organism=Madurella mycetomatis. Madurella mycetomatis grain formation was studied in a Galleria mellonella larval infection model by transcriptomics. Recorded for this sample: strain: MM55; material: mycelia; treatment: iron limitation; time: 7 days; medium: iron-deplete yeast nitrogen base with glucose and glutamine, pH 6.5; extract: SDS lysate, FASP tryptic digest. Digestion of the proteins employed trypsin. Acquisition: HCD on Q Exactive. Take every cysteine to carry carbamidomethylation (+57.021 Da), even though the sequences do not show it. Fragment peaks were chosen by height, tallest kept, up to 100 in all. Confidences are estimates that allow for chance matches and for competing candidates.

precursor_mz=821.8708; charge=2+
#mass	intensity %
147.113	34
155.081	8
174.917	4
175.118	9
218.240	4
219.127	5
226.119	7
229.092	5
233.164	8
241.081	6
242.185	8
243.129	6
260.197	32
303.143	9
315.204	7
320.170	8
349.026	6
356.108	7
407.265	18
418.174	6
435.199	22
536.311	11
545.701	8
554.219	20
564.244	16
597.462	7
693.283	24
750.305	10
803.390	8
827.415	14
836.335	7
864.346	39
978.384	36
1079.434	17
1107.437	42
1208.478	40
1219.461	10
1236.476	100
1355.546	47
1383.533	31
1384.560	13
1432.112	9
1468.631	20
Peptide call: YRDEEGNNEEFLK (very strong)
Mods: none | Precursor mass error: -0.0 ppm | Intensity explained: 79% | Backbone bonds with an ion: 11 of 12 | Protein: Chitin synthase (MMYC01_202955, A0A175WFC6) | Position in protein: 164-176 | Species: Madurella mycetomatis | Measured neutral mass: 1641.727 Da | Order not shown by the fragments: Y1-R2
Peak assignments: 147.113 y1+; 260.197 y2+; 407.265 y3+; 536.311 y4+; 320.170 b2+; 435.199 b3+; 564.244 b4+; 693.283 b5+; 750.305 b6+; 864.346 b7+; 978.384 b8+; 1107.437 b9+; 554.219 b9++; 1236.476 b10+; 1383.533 b11+; 242.185 y2-H2O+; 303.143 b2-NH3+; 418.174 b3-NH3+; 545.701 b9-NH3++; 1219.461 b10-NH3+; 1079.434 a9+; 1208.478 a10+; 1355.546 a11+; 229.092 int NN